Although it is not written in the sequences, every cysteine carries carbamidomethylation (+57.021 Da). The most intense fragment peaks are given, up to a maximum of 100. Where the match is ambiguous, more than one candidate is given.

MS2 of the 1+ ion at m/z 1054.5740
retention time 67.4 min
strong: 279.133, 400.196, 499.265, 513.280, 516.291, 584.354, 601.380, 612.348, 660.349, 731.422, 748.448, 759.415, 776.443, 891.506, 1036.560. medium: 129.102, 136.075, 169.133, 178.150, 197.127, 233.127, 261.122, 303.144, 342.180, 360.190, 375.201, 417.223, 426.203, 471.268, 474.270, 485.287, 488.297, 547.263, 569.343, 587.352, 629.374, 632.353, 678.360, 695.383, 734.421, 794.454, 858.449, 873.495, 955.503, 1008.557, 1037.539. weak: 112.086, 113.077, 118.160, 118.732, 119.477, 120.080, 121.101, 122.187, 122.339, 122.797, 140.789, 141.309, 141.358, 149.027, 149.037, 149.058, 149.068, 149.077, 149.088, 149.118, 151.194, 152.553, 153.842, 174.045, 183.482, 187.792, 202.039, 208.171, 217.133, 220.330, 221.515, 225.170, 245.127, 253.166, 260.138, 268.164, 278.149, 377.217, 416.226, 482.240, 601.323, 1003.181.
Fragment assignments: y2 +PY at 279.133, y3 +F at 426.203, y5 +RI at 695.383, y6 +Y at 858.449, y7 +P at 955.503, b2 +VP at 197.127, b3 +Y at 360.190, b4 +R at 516.291, b5 +I at 629.374, b6 +F at 776.443, b7 +P at 873.495, y2-H2O at 261.122, y5-NH3 at 678.360, b4-NH3 at 499.265, b5-NH3 at 612.348, b6-NH3 at 759.415, a2 at 169.133, a4 at 488.297, a5 at 601.380, a6 at 748.448, precursor-H2O at 1036.560, precursor-NH3 at 1037.539, internal FP-CO at 217.133, internal FP at 245.127, internal PYR at 417.223, imm. R-NH3 at 112.086, imm. F at 120.080, imm. Y at 136.075
Sequence: VPYRIFPY (prob. 0.99)
Mods: none
Molecular formula: C54H75N11O11
Error: +1.9 ppm
Matched intensity: 52%
Source protein: Delta(14)-sterol reductase LBR (LBR, Q14739)
Position in protein: 606-613
Residues whose order the peaks leave open: none

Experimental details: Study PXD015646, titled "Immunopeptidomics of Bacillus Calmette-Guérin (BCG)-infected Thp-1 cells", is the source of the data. The sample: organism: Homo sapiens infected with Mycobacterium bovis BCG; strain: THP-1; material: macrophage-like cells (PMA-differentiated); treatment: infection with BCG-GFP; extract: HLA class I-bound peptides (W6/32 immunoprecipitation); fraction: pooled odd HPLC fractions. Prep note: protease digestion skipped. These spectra were measured on Orbitrap Fusion Lumos.